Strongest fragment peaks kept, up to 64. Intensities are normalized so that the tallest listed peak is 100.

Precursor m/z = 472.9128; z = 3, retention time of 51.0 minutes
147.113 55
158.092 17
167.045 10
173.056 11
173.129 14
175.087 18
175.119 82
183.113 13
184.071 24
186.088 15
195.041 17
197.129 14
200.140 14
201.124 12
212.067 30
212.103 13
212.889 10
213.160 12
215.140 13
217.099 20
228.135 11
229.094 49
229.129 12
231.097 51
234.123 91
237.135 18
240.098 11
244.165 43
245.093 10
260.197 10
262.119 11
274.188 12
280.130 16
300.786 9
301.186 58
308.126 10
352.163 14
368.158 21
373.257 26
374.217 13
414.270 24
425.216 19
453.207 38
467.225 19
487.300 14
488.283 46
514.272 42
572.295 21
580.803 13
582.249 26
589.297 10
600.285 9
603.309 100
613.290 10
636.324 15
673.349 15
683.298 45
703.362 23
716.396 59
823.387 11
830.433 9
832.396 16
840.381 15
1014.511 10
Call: AGQQEGFREPGLK (prob. 0.90)
Formula: C61H97N19O20
Calculated monoisotopic mass: 1415.7157 Da
Matched intensity: 13%
Fragment annotation:
147.113  y1+
414.270  y4+
572.295  y10-NH3++
368.158  b4-NH3+
636.324  y11-NH3++
673.349  y12++
580.803  y10++
229.129  a3+
240.098  b3-NH3+
260.197  y2+

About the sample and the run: The sample was sourced from Rattus norvegicus. The sample: strain: Sprague-Dawley; material: liver; treatment: none (standard diet alone); dose: 0 mg/kg body weight; medium: standard diet; time: 12 weeks. The proteins were cleaved with trypsin. Measured on Q Exactive (HCD).